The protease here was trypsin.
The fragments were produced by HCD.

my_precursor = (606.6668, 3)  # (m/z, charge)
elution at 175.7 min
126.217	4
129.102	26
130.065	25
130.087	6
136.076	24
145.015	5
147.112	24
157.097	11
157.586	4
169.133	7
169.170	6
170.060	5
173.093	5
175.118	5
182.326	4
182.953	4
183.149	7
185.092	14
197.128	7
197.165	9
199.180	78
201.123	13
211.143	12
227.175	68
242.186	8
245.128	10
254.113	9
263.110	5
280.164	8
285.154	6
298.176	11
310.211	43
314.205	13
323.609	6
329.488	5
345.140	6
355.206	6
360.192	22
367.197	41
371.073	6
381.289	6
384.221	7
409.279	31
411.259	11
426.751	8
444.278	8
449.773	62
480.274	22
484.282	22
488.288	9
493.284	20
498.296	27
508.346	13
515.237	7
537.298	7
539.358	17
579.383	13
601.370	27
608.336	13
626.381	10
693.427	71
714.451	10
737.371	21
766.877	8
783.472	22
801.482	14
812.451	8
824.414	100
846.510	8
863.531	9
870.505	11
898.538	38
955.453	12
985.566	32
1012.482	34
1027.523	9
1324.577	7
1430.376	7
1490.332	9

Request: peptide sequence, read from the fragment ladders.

Precursor m/z 606.6668, charge 3+, neutral mass 1816.979 Da.

y ladder (C-terminus first), start = water + proton (19.018):
y1 147.112: +128.094 = K
y3 367.197: +220.085 = a mass that would fit G + Y
y4 480.274: +113.077 = L/I
y5 608.336: +128.062 = Q
y6 737.371: +129.035 = E
y7 824.414: +87.043 = S
y8 955.453: +131.039 = M
y9 1012.482: +57.029 = G
Gap from the last y ion to MH+: 805.50 = a gap (residues unknown)

b series, reading in from the N-terminus, initial value a proton (1.007):
b2 197.128: +196.121 = a mass that would fit P + V
b3 310.211: +113.083 = L/I
b4 409.279: +99.068 = V
b5 508.346: +99.067 = V
b6 579.383: +71.037 = A
b7 693.427: +114.044 = N
b9 863.531: +170.104 = a mass that would fit A + V, or G + L/I

From b 693.427, y 1012.482 and the neutral mass: 113.08 = L/I

Combined: {196.121}LVVANLGMSEQL{220.085}K. These steps give only the mass of each gap. I and L are not distinguished.

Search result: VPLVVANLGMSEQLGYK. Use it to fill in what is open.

196.121: VP, 196.121 by calculation
220.085: GY, 220.085 by calculation
Its calculated mass is 1816.976 Da, and the precursor gives 1816.979.

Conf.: 99%
Ion assignments:
y1-H2O	129.10
y1-NH3	130.09
immonium Y	136.08
y1	147.11
a2	169.13
b2	197.13
int VAN	285.15
b3	310.21
int SEQ	345.14
y6-H2O²⁺	360.19
y3	367.20
int VVAN	384.22
b4	409.28
y4	480.27
b5	508.35
b6	579.38
y5	608.34
b7	693.43
y6	737.37
y7	824.41
b9-NH3	846.51
b9	863.53
y8	955.45
y9	1012.48
Probably mixed in: LLSPSILKPFP [z=2] - b2 227.18, b3 314.21, b4 411.26, y4 488.29, y5 601.37, y6 714.45, y7 801.48, y8 898.54, y9 985.57